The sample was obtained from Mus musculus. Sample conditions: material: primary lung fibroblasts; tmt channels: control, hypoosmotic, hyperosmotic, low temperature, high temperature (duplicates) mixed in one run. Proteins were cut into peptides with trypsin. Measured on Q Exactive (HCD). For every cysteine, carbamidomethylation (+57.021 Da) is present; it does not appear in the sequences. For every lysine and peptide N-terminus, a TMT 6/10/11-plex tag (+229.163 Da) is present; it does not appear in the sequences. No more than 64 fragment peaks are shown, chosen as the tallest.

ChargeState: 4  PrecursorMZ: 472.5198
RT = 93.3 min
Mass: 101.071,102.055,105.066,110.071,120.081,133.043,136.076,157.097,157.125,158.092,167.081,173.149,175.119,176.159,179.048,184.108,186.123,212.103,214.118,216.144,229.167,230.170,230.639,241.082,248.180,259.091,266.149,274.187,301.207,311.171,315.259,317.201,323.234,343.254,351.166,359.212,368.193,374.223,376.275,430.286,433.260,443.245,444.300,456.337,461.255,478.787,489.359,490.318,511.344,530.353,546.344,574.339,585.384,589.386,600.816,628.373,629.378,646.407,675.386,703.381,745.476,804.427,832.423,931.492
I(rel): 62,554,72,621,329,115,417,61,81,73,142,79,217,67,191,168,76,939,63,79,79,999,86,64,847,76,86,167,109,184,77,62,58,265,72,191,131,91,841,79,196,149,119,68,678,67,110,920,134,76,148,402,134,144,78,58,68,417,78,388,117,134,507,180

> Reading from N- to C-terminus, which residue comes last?
Lysine, K.

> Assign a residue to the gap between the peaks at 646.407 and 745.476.
Observed 99.069, residue mass 99.068, matched to valine (V).

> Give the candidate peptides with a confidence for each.
1. SGSLEEVPNVGVNK (prob. 0.99)

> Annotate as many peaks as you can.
{"y(1)": 376.275, "y(2)": 490.318, "y(3)": 589.386, "y(4)": 646.407, "y(5)": 745.476, "y(7)²⁺": 478.787, "b(1)": 317.201, "b(2)": 374.223, "b(3)": 461.255, "b(4)": 574.339, "b(5)": 703.381, "b(6)": 832.423, "b(7)": 931.492, "y(4)-NH3": 629.378, "b(3)-H2O": 443.245, "a(3)": 433.260, "a(4)": 546.344, "a(5)": 675.386, "a(6)": 804.427, "internal VPN": 311.171, "internal PNVG": 368.193, "imm. E": 102.055, "cleaved tag": 230.170}

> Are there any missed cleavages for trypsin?
Missed cleavages: none.

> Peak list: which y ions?
y1, y2, y3, y4, y5 and y7.